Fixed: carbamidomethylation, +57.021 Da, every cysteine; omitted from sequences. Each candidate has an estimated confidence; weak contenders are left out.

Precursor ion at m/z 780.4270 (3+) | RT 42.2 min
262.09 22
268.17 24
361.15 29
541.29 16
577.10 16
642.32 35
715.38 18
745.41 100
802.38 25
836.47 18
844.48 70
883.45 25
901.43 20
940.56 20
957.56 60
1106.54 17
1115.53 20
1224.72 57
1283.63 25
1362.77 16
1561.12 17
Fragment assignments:
b2	262.09
PAV internal	268.17
y7	745.41
b8	802.38
y8	844.48
y9	957.56
y12	1224.72
b13	1283.63
Assignment: TCVIGN(+0.98)GVVVDPAVLVGEIDALK 80%; another sequence or form 20%
Neutral mass: 2338.259 Da

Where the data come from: This one is from Myxococcus xanthus. Sample details: material: cells; treatment: biotin 100 µM and cephalexin 35 µg/ml; time: 4 h; medium: 1% CTT liquid medium; extract: streptavidin enrichment of biotinylated proteins, on-bead tryptic digest. Digestion enzyme: trypsin. Instrument and fragmentation method: Orbitrap Exploris 480, HCD.